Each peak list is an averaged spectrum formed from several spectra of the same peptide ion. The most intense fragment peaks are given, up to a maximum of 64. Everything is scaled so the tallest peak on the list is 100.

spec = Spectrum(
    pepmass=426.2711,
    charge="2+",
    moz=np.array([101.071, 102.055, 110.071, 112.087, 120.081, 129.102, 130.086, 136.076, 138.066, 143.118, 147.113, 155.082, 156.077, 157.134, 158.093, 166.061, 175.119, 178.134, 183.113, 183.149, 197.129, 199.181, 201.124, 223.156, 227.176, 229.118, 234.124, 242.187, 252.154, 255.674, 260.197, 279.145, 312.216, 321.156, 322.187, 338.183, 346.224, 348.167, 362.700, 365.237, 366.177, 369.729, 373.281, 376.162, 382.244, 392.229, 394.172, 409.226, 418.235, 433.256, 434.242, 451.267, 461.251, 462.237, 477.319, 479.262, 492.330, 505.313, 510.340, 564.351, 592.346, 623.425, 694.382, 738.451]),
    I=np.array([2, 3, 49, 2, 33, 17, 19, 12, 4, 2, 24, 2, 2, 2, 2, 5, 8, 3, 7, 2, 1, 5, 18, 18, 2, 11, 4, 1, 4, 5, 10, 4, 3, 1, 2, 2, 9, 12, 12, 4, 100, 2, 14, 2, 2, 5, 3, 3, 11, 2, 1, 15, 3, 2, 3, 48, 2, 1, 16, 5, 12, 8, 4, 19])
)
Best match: IDLHLLK
Est. probability: 99%
Could also be: none in contention
Molecular formula: C40H70N10O10; Theoretical neutral mass: 850.5276 Da; From protein: Small ribosomal subunit protein uS19 (rpsS, P0A7U3); Protein positions: 11-17; Taxon: Escherichia coli; Stretches of unproven order: none
Ions assigned: 366.177 [internal DLH], 110.071 [imm. H], 479.262 [b4], 147.113 [y1], 738.451 [y6], 130.086 [y1-NH3], 201.124 [a2], 129.102 [y1-H2O], 510.340 [y4], 451.267 [a4], 373.281 [y3], 592.346 [b5], 229.118 [b2], 260.197 [y2], 623.425 [y5], 199.181 [internal LL-CO], 564.351 [a5], 255.674 [y4 2+], 477.319 [internal LHLL], 461.251 [b4-H2O], 312.216 [y5 2+], 227.176 [internal LL], 369.729 [y6 2+], 492.330 [y4-H2O], 242.187 [y2-H2O]

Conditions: Material from Escherichia coli was analysed. Fragmentation technique: HCD.